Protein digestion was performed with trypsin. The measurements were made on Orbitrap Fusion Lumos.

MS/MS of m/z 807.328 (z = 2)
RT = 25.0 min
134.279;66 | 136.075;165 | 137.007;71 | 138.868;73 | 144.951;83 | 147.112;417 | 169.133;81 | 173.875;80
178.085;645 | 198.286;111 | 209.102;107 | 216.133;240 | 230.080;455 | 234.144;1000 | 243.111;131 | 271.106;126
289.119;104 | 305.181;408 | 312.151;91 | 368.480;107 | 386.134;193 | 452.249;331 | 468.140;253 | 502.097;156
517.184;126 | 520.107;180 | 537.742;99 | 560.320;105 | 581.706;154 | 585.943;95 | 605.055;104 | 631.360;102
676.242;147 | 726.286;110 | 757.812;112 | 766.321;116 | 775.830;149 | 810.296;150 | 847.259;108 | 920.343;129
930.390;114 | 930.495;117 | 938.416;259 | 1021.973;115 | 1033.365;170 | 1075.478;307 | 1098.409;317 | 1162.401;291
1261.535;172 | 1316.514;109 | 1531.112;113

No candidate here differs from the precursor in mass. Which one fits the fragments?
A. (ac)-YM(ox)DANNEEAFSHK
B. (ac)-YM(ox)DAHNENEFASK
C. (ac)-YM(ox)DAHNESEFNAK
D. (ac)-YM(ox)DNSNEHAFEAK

Candidate B, (ac)-YM(ox)DAHNENEFASK. b and y ions matched in the spectrum: 4 for A, 13 for B, 6 for C and 3 for D.

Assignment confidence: 0.90
Peak identities: 136.075 -> imm. Y | 147.112 -> y1 | 178.085 -> a1 | 209.102 -> internal-AH | 216.133 -> y2-18 | 234.144 -> y2 | 289.119 -> b2-64 | 305.181 -> y3 | 452.249 -> y4 | 468.140 -> b3 | 517.184 -> b8^2 | 581.706 -> b9^2 | 676.242 -> b5 | 726.286 -> b6-64 | 938.416 -> y8 | 1033.365 -> b8 | 1075.478 -> y9 | 1098.409 -> b9-64 | 1162.401 -> b9 | 1261.535 -> y11 | 1316.514 -> b11-64